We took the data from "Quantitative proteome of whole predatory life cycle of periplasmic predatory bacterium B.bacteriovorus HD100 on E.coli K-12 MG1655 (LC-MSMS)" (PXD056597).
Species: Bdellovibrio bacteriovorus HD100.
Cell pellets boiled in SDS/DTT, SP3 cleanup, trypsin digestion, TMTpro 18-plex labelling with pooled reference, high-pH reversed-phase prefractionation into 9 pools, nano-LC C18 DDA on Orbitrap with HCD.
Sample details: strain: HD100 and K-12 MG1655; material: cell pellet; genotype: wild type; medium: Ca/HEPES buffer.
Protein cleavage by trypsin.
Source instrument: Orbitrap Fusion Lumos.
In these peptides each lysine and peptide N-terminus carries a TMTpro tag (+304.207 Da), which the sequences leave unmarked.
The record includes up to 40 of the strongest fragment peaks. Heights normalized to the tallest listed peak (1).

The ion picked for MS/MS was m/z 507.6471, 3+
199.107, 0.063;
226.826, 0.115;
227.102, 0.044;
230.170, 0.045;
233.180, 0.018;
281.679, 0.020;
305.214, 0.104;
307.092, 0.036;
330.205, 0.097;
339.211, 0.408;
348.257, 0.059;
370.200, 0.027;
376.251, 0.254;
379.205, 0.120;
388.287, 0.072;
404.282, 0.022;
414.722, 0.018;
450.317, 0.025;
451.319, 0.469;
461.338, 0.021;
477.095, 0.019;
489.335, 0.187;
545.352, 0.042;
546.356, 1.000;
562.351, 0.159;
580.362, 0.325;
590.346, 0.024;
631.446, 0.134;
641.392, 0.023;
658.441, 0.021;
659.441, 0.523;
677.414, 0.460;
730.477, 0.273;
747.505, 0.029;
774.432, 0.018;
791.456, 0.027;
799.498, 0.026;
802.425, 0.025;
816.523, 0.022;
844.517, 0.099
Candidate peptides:
- AIGIANPEK (confidence 99%)
Mods: only the fixed ones
Theoretical neutral mass: 1519.9219 Da
Precursor mass error: -1.6 ppm
Protein match: Uncharacterized protein (Bd2726, Q6MJP4)
Location: 119-127
Fragment annotation: 199.107 is internal PE-28; 227.102 is internal PE; 281.679 is y2-18(2+); 305.214 is whole tag; 330.205 is y3-18(2+); 339.211 is y3(2+); 348.257 is a1; 376.251 is b1; 451.319 is y1; 461.338 is a2; 489.335 is b2; 546.356 is b3; 562.351 is y2-18; 580.362 is y2; 631.446 is a4; 659.441 is b4; 677.414 is y3; 730.477 is b5; 774.432 is y4-17; 791.456 is y4; 816.523 is a6; 844.517 is b6